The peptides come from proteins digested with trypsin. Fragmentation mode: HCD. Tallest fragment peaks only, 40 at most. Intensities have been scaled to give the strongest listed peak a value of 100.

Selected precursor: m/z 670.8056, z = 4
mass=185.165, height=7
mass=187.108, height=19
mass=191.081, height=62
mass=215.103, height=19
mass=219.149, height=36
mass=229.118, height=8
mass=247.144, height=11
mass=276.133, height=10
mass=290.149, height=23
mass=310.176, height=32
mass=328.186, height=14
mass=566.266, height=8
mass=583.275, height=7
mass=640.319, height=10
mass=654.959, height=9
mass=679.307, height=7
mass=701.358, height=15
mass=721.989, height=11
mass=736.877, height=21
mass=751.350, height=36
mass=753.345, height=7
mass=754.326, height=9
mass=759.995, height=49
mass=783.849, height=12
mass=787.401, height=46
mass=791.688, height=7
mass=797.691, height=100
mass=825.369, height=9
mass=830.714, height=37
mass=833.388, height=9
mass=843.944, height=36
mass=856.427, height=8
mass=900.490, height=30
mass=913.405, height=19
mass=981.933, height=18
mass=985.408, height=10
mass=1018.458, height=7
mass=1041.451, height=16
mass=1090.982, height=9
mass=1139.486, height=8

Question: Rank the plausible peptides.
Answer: (carb)-FVIDEAHC(cam)VSQWGHDFRQDYK
Reliability: near certain
Lower-ranked matches: none

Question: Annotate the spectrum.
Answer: internal VS at 187.108, b1 at 191.081, internal ID at 229.118, b2 at 290.149, y2 at 310.176, internal VID at 328.186, y9²⁺ at 583.275, y15³⁺ at 654.959, y18³⁺ at 759.995, y12²⁺ at 783.849, y19³⁺ at 797.691, y20³⁺ at 830.714, y13²⁺ at 833.388, y6 at 856.427, y14²⁺ at 913.405, y15²⁺ at 981.933, y18²⁺ at 1139.486

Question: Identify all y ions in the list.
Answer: y2, y6, y9, y12, y13, y14, y15, y18, y19 and y20.

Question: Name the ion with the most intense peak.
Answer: m/z 797.691 is labelled y19³⁺, which refers to the last 19 residues (IDEAHCVSQWGHDFRQDYK), charge 3+.